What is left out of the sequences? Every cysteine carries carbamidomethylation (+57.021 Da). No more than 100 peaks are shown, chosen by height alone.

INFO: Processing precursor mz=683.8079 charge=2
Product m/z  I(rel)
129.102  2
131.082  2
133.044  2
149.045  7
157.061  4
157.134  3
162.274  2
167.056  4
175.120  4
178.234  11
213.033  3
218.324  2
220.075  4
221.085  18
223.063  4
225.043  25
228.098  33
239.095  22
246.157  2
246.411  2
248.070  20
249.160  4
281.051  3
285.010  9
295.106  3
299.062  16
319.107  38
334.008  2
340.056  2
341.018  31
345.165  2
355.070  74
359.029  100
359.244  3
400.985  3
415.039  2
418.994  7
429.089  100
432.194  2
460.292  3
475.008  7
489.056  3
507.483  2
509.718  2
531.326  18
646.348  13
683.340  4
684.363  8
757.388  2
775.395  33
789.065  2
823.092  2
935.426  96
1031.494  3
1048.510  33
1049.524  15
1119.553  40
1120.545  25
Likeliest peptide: SCALCEDATLAR
Confidence: 0.99
Molecular formula: C53H91N17O21S2
Monoisotopic mass: 1365.6017 Da
Precursor mass error: -0.3 ppm
Matched intensity: 36%
Backbone bonds with an ion: 10 of 11
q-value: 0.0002
Labelled peaks:
* 935.43 = y8
* 1119.55 = y10
* 319.11 = b3
* 1048.51 = y9
* 775.40 = y7
* 248.07 = b2
* 531.33 = y5
* 646.35 = y6
* 175.12 = y1
* 220.08 = a2
* 359.24 = y3
* 460.29 = y4
* 1031.49 = y9-17
* 432.19 = b4
* 246.16 = y2
* 757.39 = y7-18
* 133.04 = imm(C(cam))

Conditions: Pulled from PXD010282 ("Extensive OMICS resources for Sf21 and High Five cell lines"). Organisms in this study: Spodoptera frugiperda and Trichoplusia ni. Experimental condition: strain: High Five; material: cells; extract: tryptic peptides, high pH reversed-phase prefractionated; method: MaxQuant Andromeda peak list, HCD FTMS. Peptides were produced with trypsin as the protease. Charge deconvolution was applied to those fragments whose charge was readable.